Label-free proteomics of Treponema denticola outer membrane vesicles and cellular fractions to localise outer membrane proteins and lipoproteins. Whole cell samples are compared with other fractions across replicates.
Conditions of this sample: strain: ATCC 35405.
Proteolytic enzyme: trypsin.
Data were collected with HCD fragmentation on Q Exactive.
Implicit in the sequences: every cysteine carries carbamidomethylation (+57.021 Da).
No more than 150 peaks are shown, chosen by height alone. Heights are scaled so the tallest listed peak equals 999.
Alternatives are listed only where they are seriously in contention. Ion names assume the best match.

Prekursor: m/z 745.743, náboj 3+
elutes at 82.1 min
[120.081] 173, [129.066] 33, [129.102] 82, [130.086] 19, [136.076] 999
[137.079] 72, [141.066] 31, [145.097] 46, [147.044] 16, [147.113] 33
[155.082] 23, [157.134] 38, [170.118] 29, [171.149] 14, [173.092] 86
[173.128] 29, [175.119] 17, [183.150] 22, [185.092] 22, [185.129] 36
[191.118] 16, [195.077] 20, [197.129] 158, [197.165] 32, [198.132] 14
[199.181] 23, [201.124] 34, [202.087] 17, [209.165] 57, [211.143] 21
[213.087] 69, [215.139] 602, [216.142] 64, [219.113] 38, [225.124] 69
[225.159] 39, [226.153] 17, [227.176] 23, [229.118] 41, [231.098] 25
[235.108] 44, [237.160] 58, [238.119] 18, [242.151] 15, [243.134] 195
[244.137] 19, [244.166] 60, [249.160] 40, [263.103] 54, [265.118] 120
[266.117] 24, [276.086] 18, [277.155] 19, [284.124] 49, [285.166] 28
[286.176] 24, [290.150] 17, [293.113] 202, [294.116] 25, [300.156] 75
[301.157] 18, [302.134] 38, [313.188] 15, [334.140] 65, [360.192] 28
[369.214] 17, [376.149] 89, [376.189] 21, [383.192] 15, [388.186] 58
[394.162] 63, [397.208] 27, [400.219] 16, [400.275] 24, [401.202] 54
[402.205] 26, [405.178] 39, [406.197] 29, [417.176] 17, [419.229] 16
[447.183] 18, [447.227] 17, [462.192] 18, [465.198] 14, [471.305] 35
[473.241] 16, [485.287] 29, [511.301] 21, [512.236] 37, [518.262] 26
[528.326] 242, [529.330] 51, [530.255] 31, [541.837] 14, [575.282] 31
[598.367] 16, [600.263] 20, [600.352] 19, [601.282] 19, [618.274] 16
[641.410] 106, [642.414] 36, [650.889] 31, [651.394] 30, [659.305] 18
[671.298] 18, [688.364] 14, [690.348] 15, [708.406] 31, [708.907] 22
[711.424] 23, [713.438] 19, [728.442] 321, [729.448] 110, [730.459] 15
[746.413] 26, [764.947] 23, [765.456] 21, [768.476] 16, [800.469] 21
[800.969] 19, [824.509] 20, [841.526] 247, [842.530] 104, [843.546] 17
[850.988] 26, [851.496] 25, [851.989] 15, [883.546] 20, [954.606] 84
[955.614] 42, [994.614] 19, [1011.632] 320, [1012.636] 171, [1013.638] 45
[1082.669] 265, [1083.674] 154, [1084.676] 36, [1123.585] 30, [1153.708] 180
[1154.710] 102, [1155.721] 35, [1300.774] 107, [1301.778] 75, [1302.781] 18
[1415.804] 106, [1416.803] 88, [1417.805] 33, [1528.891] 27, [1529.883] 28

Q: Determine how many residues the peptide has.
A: Length: 21 residues.

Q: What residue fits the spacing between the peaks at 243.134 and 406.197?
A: It works out to 163.063, which fits tyrosine (Y) (residue mass 163.063).

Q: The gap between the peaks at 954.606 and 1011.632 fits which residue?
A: For a gap of 57.026, the match is glycine (G), with residue mass 57.021.

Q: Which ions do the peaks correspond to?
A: 147.113 -> y1+ +K; 244.166 -> y2+ +P; 471.305 -> y4+ +AR; 528.326 -> y5+ +G; 641.410 -> y6+ +I; 728.442 -> y7+ +S; 841.526 -> y8+ +L; 954.606 -> y9+ +L; 1011.632 -> y10+ +G; 1082.669 -> y11+ +A; 541.837 -> y11++; 1153.708 -> y12+ +A; 1300.774 -> y13+ +F; 650.889 -> y13++; 1415.804 -> y14+ +D; 708.406 -> y14++; 1528.891 -> y15+ +L; 764.947 -> y15++; 800.469 -> y16++ +A; 850.988 -> y17++ +T; 243.134 -> b2+ +EL; 406.197 -> b3+ +Y; 129.102 -> y1-H2O+; 130.086 -> y1-NH3+; 226.153 -> y2-H2O+; 511.301 -> y5-NH3+; 994.614 -> y10-NH3+; 225.124 -> b2-H2O+; 388.186 -> b3-H2O+; 618.274 -> b5-H2O+; 215.139 -> a2+; 129.066 -> int AG; 145.097 -> int TA-CO; 155.082 -> int TA-H2O; 157.134 -> int AL-CO; 173.092 -> int TA; 173.128 -> int LS-CO; 185.129 -> int AL; 191.118 -> int FA-CO; 199.181 -> int LL-CO; 201.124 -> int LS; 213.087 -> int ET-H2O; 219.113 -> int FA; 227.176 -> int LL; 229.118 -> int LD; 231.098 -> int ET; 235.108 -> int DF-CO; 242.151 -> int AGL; 249.160 -> int LY-CO; 263.103 -> int DF; 265.118 -> int YE-CO; 277.155 -> int LY; 284.124 -> int ETA-H2O; 285.166 -> int GAR; 286.176 -> int TAL; 290.150 -> int FAA; 293.113 -> int YE; 300.156 -> int ALD; 302.134 -> int ETA; 313.188 -> int AAGL; 334.140 -> int DFA; 376.149 -> int YET-H2O; 376.189 -> int LDF; 394.162 -> int YET; 401.202 -> int TALD; 405.178 -> int DFAA; 447.227 -> int ALDF; 465.198 -> int YETA; 120.081 -> imm(F); 136.076 -> imm(Y); 137.079 -> imm(Y) 13C; 216.142 -> a2+ 13C; 244.137 -> b2+ 13C; 294.116 -> int YE 13C; 301.157 -> int ALD 13C; 402.205 -> int TALD 13C; 529.330 -> y5+ 13C; 642.414 -> y6+ 13C; 651.394 -> y13++ 13C; 708.907 -> y14++ 13C; 729.448 -> y7+ 13C; 800.969 -> y16++ 13C; 842.530 -> y8+ 13C; 851.496 -> y17++ 13C; 955.614 -> y9+ 13C; 1012.636 -> y10+ 13C; 1013.638 -> y10+ 13C2; 1083.674 -> y11+ 13C; 1084.676 -> y11+ 13C2; 1154.710 -> y12+ 13C; 1155.721 -> y12+ 13C2; 1301.778 -> y13+ 13C; 1302.781 -> y13+ 13C2; 1416.803 -> y14+ 13C; 1417.805 -> y14+ 13C2; 1529.883 -> y15+ 13C

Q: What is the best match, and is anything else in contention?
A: ELYETALDFAAGLLSIGARPK
Confidence in the match: 99%
Lower-ranked matches: none

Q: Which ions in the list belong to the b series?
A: b2 and b3.